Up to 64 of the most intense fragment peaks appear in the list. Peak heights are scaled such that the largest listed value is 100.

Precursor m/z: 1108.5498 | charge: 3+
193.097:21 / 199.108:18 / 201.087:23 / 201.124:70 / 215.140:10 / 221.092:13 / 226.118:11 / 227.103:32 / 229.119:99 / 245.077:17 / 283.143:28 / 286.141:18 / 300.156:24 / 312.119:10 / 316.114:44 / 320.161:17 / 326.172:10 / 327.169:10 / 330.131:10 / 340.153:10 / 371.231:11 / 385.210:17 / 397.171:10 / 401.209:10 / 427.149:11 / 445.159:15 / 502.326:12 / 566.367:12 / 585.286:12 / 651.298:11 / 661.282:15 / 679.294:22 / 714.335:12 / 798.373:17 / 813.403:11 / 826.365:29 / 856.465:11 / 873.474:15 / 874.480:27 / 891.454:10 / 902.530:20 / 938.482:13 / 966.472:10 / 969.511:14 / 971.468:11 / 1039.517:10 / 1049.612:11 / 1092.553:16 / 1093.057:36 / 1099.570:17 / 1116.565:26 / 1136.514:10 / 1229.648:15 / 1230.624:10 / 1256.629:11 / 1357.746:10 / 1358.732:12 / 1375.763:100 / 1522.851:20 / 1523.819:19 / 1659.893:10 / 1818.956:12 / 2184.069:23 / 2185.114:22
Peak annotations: none
Possible peptides: not identified

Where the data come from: Digestion: trypsin. How were the spectra acquired? On Q Exactive, using HCD.